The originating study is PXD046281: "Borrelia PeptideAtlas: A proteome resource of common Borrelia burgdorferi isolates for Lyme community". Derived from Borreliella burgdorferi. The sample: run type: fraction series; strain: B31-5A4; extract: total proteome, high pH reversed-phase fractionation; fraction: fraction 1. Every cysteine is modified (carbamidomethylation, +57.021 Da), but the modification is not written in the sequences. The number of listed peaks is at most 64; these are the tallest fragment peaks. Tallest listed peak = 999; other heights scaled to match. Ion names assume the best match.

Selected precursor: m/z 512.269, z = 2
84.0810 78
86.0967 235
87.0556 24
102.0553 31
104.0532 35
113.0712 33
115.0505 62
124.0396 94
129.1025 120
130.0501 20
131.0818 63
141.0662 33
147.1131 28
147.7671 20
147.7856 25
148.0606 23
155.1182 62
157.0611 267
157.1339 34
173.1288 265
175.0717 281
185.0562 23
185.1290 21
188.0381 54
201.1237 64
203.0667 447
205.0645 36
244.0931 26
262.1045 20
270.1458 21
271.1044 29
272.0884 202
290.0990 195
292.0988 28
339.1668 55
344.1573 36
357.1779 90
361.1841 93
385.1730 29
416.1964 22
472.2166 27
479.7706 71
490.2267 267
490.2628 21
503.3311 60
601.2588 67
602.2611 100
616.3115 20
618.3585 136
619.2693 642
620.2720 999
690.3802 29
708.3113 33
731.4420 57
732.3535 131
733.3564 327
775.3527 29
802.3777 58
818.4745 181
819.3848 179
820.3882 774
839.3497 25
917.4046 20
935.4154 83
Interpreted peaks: y_1 147.1131 | b_5 620.2720 | b_6 733.3564 | b_7 820.3882 | y_1-H2O 129.1025 | b_5-H2O 602.2611 | b_7-H2O 802.3777 | immonium K-NH3 84.0810 | immonium L/I 86.0967 | immonium E 102.0553 | immonium M 104.0532
Possible peptides:
1. [Acetyl]-FMGIEISGK, probability 80%
Measured neutral mass: 1022.523 Da